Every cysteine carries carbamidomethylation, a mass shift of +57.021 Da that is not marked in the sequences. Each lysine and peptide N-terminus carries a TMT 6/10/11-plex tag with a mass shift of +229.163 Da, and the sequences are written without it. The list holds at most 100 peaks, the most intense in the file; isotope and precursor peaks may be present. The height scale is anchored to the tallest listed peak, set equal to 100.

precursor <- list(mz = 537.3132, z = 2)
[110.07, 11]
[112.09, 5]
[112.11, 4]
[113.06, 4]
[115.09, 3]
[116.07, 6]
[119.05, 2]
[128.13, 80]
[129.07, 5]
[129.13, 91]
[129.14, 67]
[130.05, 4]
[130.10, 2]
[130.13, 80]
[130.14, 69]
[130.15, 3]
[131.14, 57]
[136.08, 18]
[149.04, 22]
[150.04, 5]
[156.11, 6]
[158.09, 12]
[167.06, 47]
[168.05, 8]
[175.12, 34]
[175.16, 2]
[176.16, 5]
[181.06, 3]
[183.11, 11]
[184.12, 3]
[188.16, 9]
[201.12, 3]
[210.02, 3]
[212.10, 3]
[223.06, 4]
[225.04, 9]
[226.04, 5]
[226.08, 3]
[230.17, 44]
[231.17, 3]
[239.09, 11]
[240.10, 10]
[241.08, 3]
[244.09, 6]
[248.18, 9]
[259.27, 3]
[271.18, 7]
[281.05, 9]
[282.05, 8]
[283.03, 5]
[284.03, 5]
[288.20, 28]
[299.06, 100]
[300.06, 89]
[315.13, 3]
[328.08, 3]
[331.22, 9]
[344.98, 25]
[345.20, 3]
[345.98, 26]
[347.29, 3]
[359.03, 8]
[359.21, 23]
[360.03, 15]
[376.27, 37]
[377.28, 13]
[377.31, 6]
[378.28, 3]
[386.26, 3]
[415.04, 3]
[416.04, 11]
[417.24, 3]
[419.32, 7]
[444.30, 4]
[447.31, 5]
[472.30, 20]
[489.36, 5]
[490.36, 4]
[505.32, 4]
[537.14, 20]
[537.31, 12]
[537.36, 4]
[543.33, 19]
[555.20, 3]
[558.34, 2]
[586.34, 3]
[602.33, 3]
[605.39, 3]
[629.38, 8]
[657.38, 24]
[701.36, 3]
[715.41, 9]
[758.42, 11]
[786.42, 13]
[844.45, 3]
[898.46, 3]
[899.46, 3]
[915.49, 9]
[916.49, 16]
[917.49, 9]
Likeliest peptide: ELANELR [low, 50%] / ELANEIR [very low, 30%]
Neutral mass: 1072.612 Da
Fragment matches, assuming the first: 112.09 -> R-17 immonium, 128.13 -> reporter, 129.13 -> reporter, 129.14 -> reporter, 130.13 -> reporter, 130.14 -> reporter, 130.15 -> reporter, 131.14 -> reporter, 158.09 -> y1-17, 175.12 -> y1, 230.17 -> intact tag, 231.17 -> intact tag iso1, 271.18 -> y2-17, 288.20 -> y2, 315.13 -> internal ANE, 331.22 -> a1, 359.21 -> b1, 417.24 -> y3, 444.30 -> a2, 472.30 -> b2, 537.31 -> precursor^2+, 543.33 -> b3, 602.33 -> y5, 629.38 -> a4, 657.38 -> b4, 715.41 -> y6, 758.42 -> a5, 786.42 -> b5

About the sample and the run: Sample organism: Homo sapiens. Recorded for this sample: strain: KKU-213; material: biliary tract cancer cells; extract: whole proteome. Proteins were digested with trypsin. What were the spectra measured on? Q Exactive.